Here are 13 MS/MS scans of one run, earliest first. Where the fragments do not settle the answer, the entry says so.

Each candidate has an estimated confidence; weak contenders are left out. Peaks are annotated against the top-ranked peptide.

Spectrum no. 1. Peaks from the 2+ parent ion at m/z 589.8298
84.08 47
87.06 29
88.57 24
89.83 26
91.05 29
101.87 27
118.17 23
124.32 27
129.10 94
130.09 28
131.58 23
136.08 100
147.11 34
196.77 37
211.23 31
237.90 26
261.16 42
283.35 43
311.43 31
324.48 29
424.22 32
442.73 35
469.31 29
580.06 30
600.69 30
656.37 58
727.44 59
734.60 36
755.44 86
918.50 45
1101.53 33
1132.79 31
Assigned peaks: 84.08 is immonium K-NH3 | 87.06 is immonium N | 129.10 is y1-H2O | 130.09 is y1-NH3 | 136.08 is immonium Y | 147.11 is y1 | 261.16 is y2 | 424.22 is y3 | 656.37 is b6 | 727.44 is a7 | 755.44 is b7 | 918.50 is b8
Match: RSVIEAVYNK (prob. 90%)
Precursor mass error: -0.4 ppm
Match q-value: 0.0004

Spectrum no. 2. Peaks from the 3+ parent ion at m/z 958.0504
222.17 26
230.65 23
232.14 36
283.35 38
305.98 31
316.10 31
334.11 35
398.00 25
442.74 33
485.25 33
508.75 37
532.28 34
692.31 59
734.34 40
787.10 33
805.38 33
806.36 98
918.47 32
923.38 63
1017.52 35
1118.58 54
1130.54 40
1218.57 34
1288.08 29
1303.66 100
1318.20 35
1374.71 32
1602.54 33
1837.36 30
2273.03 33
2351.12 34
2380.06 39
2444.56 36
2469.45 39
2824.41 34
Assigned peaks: 232.14 is y2 | 316.10 is b3-H2O | 334.11 is b3 | 508.75 is y9 2+ | 532.28 is y5 | 692.31 is y6 | 806.36 is y7 | 1130.54 is y11
Match: DSMVC(+57.02)AGGGSESGC(+57.02)QGDSGGPLNC(+57.02)SVNGR (prob. 90%)
Precursor mass error: +0.6 ppm
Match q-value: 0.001
Protein: pancreatic elastase (ELA3, E6ZF37)
Location: 203-231

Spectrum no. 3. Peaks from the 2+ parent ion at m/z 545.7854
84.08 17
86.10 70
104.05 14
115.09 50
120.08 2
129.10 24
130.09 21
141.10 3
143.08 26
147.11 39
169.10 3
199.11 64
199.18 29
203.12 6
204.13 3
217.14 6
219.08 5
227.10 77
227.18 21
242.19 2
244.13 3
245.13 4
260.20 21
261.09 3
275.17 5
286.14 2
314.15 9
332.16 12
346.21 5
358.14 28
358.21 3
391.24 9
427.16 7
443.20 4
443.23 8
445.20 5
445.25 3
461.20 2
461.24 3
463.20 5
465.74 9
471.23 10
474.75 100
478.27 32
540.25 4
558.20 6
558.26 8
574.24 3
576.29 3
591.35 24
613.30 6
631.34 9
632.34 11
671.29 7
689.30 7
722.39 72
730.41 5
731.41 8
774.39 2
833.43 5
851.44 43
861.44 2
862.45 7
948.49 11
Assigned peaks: 84.08 is immonium K-NH3 | 86.10 is immonium L/I | 104.05 is immonium M | 115.09 is a2 | 129.10 is y1-H2O | 130.09 is y1-NH3 | 141.10 is internal AP-CO | 143.08 is b2 | 147.11 is y1 | 169.10 is internal AP | 199.11 is internal PE-CO | 217.14 is internal MI-CO | 219.08 is internal SM | 227.10 is internal PE | 242.19 is y2-H2O | 245.13 is internal MI | 260.20 is y2 | 261.09 is internal EM | 314.15 is internal MIS-H2O | 332.16 is internal MIS | 358.14 is internal PEM | 391.24 is y3 | 445.25 is internal ISML | 461.20 is internal EMIS | 463.20 is internal MISM | 465.74 is y8-H2O 2+ | 471.23 is internal PEMI | 474.75 is y8 2+ | 478.27 is y4 | 558.26 is internal PEMIS | 591.35 is y5 | 613.30 is b6 | 689.30 is internal PEMISM | 722.39 is y6 | 833.43 is y7-H2O | 851.44 is y7 | 948.49 is y8
Match: AAPEMISMLK (prob. 99%)
Precursor mass error: +0.0 ppm
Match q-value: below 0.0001
Protein: Glutaryl-CoA dehydrogenase, mitochondrial (LOC127355965, A0A8C4NQ09)
Location: 364-373

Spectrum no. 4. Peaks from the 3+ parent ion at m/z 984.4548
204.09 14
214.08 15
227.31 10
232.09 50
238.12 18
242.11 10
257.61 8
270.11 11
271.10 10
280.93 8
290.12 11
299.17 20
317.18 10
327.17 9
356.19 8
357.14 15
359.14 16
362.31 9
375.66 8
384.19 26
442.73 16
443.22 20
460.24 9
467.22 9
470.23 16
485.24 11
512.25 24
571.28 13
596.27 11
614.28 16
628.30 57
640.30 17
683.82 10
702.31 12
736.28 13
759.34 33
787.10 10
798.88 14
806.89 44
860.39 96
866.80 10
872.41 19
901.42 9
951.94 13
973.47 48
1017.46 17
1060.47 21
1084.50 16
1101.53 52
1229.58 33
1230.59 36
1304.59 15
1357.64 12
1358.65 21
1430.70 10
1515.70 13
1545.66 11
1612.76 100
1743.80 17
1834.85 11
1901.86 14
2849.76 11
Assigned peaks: 214.08 is b3-H2O | 232.09 is b3 | 290.12 is internal MGT | 327.17 is b4-H2O | 384.19 is b5-H2O | 443.22 is y3 | 485.24 is b6-H2O | 512.25 is internal PSAQQ | 571.28 is y4 | 614.28 is b7-H2O | 628.30 is y5 | 640.30 is internal PSAQQQ | 759.34 is y6 | 806.89 is y14 2+ | 860.39 is y7 | 872.41 is y15 2+ | 901.42 is b10-H2O | 973.47 is y8 | 1060.47 is y19 2+ | 1084.50 is y9-NH3 | 1101.53 is y9 | 1229.58 is y10 | 1230.59 is y10 iso1 | 1357.64 is y11 | 1515.70 is y13 | 1612.76 is y14 | 1743.80 is y15 | 1901.86 is y17
Match: SGSIGTESLSMGTMPSAQQQITMGQMHR (prob. 99%)
Precursor mass error: +0.7 ppm
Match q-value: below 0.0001
Protein: Talin 2a (tln2a, A0A8C4IQ23)
Location: 478-505

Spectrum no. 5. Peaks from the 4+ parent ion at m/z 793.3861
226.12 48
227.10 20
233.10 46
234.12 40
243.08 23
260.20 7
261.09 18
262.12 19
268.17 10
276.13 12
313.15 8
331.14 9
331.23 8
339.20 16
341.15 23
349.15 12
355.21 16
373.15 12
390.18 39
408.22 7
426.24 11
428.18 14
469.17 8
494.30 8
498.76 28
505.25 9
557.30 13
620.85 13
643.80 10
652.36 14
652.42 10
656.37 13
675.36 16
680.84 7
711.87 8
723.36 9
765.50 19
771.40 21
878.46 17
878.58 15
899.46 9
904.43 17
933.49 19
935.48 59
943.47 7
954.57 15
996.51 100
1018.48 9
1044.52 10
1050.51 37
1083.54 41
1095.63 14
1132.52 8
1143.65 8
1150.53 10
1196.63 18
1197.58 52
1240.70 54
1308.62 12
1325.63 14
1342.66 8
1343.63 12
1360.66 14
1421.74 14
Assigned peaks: 233.10 is a2 | 243.08 is b2-H2O | 261.09 is b2 | 268.17 is internal PLG | 313.15 is internal SPQ | 339.20 is internal PQL | 341.15 is internal PNE | 355.21 is y3 | 426.24 is internal SPQL | 428.18 is internal PNES | 469.17 is b4-H2O | 498.76 is y9 2+ | 557.30 is y5 | 656.37 is y6 | 771.40 is y7 | 899.46 is y8 | 996.51 is y9 | 1083.54 is y10 | 1196.63 is y11 | 1421.74 is y13
Match: EMEPLGWIHTQPNESPQLSPQDVTTHAK (prob. 90%)
Precursor mass error: +0.5 ppm
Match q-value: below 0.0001
Protein: Pre-mRNA-processing-splicing factor 8 (prpf8, A0A8C4GJJ1)
Location: 2174-2201

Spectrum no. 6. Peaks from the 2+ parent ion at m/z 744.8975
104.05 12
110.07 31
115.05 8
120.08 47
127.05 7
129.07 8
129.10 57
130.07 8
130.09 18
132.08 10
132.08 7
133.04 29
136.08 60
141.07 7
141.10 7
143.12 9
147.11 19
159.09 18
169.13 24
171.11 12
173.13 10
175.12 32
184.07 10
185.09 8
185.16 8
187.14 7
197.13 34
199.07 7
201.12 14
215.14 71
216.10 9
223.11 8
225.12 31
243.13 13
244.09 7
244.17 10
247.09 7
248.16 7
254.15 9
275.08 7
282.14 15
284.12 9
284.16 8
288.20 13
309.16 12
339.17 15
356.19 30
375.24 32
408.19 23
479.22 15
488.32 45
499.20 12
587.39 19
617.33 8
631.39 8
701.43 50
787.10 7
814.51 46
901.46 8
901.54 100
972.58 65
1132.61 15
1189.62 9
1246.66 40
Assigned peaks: 115.05 is internal GG | 133.04 is immonium C(cam) | 143.12 is internal LG-CO | 171.11 is internal LG | 173.13 is internal SL-CO | 175.12 is y1 | 201.12 is internal SL | 215.14 is a2 | 225.12 is b2-H2O | 243.13 is b2 | 275.08 is internal GGC(+57.02) | 282.14 is b3-H2O | 288.20 is y2 | 339.17 is b4-H2O | 375.24 is y3 | 488.32 is y4 | 499.20 is b5-H2O | 587.39 is y5 | 701.43 is y6 | 814.51 is y7 | 901.54 is y8 | 972.58 is y9 | 1132.61 is y10 | 1246.66 is y12
Match: ELGGC(+57.02)ASLNVLSLR (prob. 99%)
Precursor mass error: +2.6 ppm
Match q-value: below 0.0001

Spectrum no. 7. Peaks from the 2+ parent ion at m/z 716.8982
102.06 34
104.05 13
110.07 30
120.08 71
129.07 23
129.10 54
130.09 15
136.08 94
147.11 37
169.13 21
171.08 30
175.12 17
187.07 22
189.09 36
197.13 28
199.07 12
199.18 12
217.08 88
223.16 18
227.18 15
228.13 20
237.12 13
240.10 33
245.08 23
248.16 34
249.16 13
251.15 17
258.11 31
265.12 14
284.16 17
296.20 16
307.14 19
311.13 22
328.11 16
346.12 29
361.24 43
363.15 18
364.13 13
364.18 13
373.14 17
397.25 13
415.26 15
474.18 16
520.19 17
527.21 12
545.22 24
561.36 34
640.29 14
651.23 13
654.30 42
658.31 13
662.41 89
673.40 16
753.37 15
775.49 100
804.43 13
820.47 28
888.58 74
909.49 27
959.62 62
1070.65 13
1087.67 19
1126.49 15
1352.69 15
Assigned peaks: 102.06 is immonium E | 129.10 is y1-H2O | 130.09 is y1-NH3 | 147.11 is y1 | 189.09 is a2 | 199.07 is b2-H2O | 199.18 is internal LL-CO | 217.08 is b2 | 227.18 is internal LL | 240.10 is internal EQ-H2O | 245.08 is internal DE | 248.16 is y2 | 258.11 is internal EQ | 328.11 is b3-H2O | 346.12 is b3 | 361.24 is y3 | 373.14 is internal DEQ | 415.26 is internal LLTS | 474.18 is b4 | 527.21 is b5-H2O | 545.22 is b5 | 561.36 is y5 | 640.29 is b6-H2O | 658.31 is b6 | 662.41 is y6 | 775.49 is y7 | 888.58 is y8 | 959.62 is y9 | 1070.65 is y10-NH3 | 1087.67 is y10
Match: TDEQALLTSILTK (prob. 99%)
Precursor mass error: -0.2 ppm
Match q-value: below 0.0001
Protein: Ragulator complex protein LAMTOR1 (lamtor1, A0A8P4GNH6)
Location: 48-60

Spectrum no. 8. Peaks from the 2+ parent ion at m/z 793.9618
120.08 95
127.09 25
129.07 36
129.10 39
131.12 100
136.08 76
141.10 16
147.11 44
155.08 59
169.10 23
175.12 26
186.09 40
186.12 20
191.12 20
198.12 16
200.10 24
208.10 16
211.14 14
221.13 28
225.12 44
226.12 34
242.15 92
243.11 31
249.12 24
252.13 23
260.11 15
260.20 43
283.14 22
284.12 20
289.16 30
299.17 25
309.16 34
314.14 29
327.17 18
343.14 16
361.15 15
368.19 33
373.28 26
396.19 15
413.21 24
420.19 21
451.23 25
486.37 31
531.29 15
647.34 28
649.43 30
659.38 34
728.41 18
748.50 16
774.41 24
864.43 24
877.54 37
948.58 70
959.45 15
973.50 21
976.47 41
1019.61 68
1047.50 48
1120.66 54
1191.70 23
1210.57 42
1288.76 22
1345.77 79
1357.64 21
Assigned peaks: 129.10 is y1-H2O | 136.08 is immonium Y | 147.11 is y1 | 225.12 is b2-NH3 | 226.12 is internal GPA | 242.15 is b2 | 260.20 is y2 | 283.14 is internal QGP | 299.17 is b3 | 327.17 is internal GPAT | 373.28 is y3 | 486.37 is y4 | 649.43 is y5 | 728.41 is y14-H2O 2+ | 748.50 is y6 | 877.54 is y7 | 948.58 is y8 | 1019.61 is y9 | 1120.66 is y10 | 1191.70 is y11 | 1288.76 is y12 | 1345.77 is y13
Match: LQGPATAAEVYLILK (prob. 99%)
Precursor mass error: +0.7 ppm
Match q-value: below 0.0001
Protein: Glycerol-3-phosphate dehydrogenase [NAD(+)] (LOC127376786, A0A8C4IJD5)
Location: 310-324
Likely co-fragmented peptide: AGANVMQTFTFYASDDKLENR (3+), giving 129.07 is b2 | 175.12 is y1 | 200.10 is b3 | 289.16 is y2 | 314.14 is b4 | 413.21 is b5 | 531.29 is y4 | 659.38 is y5 | 774.41 is y6 | 976.47 is y8 | 1047.50 is y9 | 1210.57 is y10 | 1357.64 is y11

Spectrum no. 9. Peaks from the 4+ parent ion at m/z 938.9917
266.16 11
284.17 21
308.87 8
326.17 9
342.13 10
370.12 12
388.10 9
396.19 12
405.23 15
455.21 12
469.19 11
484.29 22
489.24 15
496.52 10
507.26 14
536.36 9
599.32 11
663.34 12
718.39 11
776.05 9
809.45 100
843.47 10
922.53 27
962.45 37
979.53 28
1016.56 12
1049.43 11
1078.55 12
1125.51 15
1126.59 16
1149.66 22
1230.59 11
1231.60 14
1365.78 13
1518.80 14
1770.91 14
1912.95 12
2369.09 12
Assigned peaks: 266.16 is y2-H2O | 284.17 is y2 | 326.17 is internal PLD | 405.23 is y7 2+ | 484.29 is y4 | 599.32 is y5 | 663.34 is internal PLDSIH | 809.45 is y7 | 922.53 is y8 | 1149.66 is y10
Match: TATEEEILHSITEVNENSSVHGLIVQLPLDSIHK (prob. 60%)

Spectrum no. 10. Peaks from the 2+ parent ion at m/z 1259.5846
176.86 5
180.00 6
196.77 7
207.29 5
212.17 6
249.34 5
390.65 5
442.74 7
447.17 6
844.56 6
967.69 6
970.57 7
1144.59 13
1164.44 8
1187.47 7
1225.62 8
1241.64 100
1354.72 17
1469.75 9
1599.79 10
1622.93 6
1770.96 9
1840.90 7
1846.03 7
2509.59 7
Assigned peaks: 447.17 is b3 | 1144.59 is y10 | 1164.44 is b9 | 1241.64 is y11 | 1354.72 is y12 | 1469.75 is y13
Match: WMEAC(+57.02)LEEDLPPTTELEEGLR (prob. 85%)
Precursor mass error: +5.7 ppm
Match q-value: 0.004
Protein: IQ motif containing GTPase activating protein 2 (iqgap2, A0A8C4IQQ0)
Location: 50-70

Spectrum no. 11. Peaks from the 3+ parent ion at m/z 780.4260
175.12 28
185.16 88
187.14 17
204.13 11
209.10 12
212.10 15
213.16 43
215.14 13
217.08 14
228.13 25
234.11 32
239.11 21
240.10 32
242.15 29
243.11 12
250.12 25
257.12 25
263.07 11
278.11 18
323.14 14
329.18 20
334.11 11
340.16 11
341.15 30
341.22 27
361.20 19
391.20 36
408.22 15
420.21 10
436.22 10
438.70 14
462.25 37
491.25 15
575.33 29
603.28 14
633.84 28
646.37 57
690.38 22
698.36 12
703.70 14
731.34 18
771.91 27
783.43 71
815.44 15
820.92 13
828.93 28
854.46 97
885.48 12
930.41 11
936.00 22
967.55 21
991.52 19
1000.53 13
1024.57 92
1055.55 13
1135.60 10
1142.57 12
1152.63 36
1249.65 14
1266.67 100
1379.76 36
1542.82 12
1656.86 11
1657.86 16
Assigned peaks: 175.12 is y1 | 185.16 is a2 | 187.14 is internal TL-CO | 209.10 is internal AH | 213.16 is b2 | 215.14 is internal TL | 228.13 is internal LN | 242.15 is internal LQ | 243.11 is internal NQ | 250.12 is internal NY-CO | 257.12 is internal QQ | 278.11 is internal NY | 329.18 is internal TLN | 341.22 is b3 | 361.20 is y2 | 391.20 is internal LNY | 462.25 is y3 | 575.33 is y4 | 633.84 is y11 2+ | 646.37 is y5 | 690.38 is y12 2+ | 771.91 is y13 2+ | 783.43 is y6 | 828.93 is y14 2+ | 854.46 is y7 | 885.48 is y15 2+ | 936.00 is y16 2+ | 967.55 is y8 | 991.52 is y17-NH3 2+ | 1024.57 is y9 | 1055.55 is y18-NH3 2+ | 1135.60 is y10-NH3 | 1152.63 is y10 | 1249.65 is y11-NH3 | 1266.67 is y11 | 1379.76 is y12 | 1542.82 is y13 | 1656.86 is y14 | 1657.86 is y14 iso1
Match: VLQQTLNYINQGIAHALTWR (prob. 99%)
Precursor mass error: +0.7 ppm
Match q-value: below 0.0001
Protein: Importin 7 (ipo7, A0A8C4EP22)
Location: 321-340

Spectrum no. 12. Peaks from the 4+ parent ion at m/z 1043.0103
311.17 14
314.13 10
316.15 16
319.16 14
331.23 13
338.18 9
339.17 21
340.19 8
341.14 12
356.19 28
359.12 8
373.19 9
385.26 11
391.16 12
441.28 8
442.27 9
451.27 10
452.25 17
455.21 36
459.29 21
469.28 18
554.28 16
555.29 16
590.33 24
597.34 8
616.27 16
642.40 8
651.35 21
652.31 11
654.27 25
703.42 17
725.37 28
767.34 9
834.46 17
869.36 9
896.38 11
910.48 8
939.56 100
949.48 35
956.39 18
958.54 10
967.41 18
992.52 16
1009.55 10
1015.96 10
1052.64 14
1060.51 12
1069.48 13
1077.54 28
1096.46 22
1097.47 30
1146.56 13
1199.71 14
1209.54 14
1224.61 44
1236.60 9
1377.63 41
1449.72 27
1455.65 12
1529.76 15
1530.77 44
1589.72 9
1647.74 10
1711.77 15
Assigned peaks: 314.13 is internal TDP | 331.23 is y3 | 338.18 is b3-H2O | 339.17 is b3-NH3 | 341.14 is internal DPQ | 356.19 is b3 | 373.19 is internal PQF | 391.16 is internal FQD | 441.28 is y4-H2O | 442.27 is y4-NH3 | 451.27 is b4-H2O | 452.25 is b4-NH3 | 459.29 is y4 | 469.28 is b4 | 590.33 is y5 | 597.34 is b5 | 616.27 is internal PQFQD | 651.35 is b6-NH3 | 703.42 is y6 | 725.37 is y12 2+ | 834.46 is y7 | 910.48 is b9 | 949.48 is y8 | 992.52 is b10-NH3 | 1009.55 is b10 | 1060.51 is y9-NH3 | 1077.54 is y9 | 1224.61 is y10 | 1449.72 is y12
Match: QNLLQAAGNVGQASGELLSHIGETDTDPQFQDMLMQLAK (prob. 90%)
Precursor mass error: -2.0 ppm
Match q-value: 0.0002

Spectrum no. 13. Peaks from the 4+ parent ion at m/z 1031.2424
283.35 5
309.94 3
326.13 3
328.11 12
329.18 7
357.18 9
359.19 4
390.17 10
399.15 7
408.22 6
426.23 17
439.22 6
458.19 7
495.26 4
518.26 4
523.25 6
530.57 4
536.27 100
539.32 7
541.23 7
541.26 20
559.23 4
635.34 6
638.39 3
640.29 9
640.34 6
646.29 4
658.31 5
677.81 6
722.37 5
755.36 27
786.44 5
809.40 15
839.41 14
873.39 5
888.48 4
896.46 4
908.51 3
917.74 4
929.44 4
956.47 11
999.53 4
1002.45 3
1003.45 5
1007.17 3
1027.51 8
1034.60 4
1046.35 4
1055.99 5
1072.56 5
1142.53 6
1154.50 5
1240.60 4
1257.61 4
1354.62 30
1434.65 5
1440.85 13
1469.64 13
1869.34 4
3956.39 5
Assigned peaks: 328.11 is internal DPD | 329.18 is a3 | 357.18 is b3 | 390.17 is internal PYE | 399.15 is internal PDDA | 426.23 is internal NPLT | 439.22 is y3 | 458.19 is internal QDVD | 518.26 is y4-H2O | 536.27 is y4 | 539.32 is internal PLTNL | 541.23 is b5-H2O | 541.26 is internal PSLQD | 559.23 is b5 | 635.34 is y5 | 638.39 is internal PLTNLV | 640.29 is b6-H2O | 658.31 is b6 | 677.81 is y12 2+ | 722.37 is y6 | 809.40 is y7 | 873.39 is b8 | 956.47 is y8 | 1002.45 is b9-H2O | 1027.51 is y9 | 1142.53 is y10 | 1354.62 is y12 | 1469.64 is y13
Match: DLQDSVNTFGANNPLTNLVPSLQDVDPDDAFSSVPYEK (prob. 90%)
Precursor mass error: +0.4 ppm
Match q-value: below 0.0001
Protein: Leukotriene A(4) hydrolase (lta4h, A0A8P4G1J4)
Location: 346-383

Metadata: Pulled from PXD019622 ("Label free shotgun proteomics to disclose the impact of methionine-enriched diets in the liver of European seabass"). Sample from Dicentrarchus labrax. European seabass juveniles were fed plant-based diets with four dietary methionine levels (0.77%, 1%, 1.36% and 1.66% w/w; 1% is the reference diet) for 85 days in triplicate tanks. Liver proteomes of three fish per tank (nine per diet) were compared by label-free shotgun proteomics to assess the hepatic response to methionine supplementation. Sample conditions: material: liver; time: 85 days of feeding. Digest: trypsin. Analysis was carried out on Q Exactive.